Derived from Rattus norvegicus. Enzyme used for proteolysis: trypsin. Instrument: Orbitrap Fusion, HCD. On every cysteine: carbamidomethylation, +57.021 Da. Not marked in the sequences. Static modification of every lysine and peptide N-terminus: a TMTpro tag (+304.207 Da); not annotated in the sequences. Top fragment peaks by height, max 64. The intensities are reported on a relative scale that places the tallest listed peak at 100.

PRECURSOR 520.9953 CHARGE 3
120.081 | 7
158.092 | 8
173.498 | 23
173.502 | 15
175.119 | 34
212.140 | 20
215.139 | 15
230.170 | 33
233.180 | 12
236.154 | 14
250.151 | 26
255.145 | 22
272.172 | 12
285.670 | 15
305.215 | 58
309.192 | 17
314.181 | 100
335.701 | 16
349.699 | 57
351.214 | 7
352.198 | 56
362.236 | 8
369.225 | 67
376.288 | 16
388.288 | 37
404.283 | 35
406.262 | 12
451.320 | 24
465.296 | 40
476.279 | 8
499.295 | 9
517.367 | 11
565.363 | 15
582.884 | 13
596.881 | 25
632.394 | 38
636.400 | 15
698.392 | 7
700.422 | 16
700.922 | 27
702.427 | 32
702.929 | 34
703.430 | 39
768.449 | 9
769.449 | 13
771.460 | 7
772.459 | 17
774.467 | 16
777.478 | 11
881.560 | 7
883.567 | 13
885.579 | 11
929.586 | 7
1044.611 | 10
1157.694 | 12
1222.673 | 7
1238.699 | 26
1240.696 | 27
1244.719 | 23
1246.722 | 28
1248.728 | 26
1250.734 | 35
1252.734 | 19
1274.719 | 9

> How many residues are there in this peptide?
Residue count: 8.

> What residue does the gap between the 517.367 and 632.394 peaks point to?
A gap of 115.027 fits aspartate (D), residue mass 115.027.

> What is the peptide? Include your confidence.
1. VLDQKPPR, firm

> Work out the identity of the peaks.
175.119 = y1, 272.172 = y2, 369.225 = y3, 929.586 = y5, 465.296 = y5++, 1044.611 = y6, 1157.694 = y7, 404.283 = b1, 517.367 = b2, 632.394 = b3, 596.881 = b5++, 158.092 = y1-NH3, 255.145 = y2-NH3, 351.214 = y3-H2O, 352.198 = y3-NH3, 636.400 = b6-H2O++, 376.288 = a1, 305.215 = cleaved tag

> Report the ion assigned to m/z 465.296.
Identity of m/z 465.296: y5++ - the last 5 residues (QKPPR), charge 2+.

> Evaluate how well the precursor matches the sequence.
The mass error is -0.2 ppm, as the calculated m/z is 520.9954.

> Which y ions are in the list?
y1, y2, y3, y5, y6 and y7.

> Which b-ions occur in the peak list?
b1, b2, b3 and b5.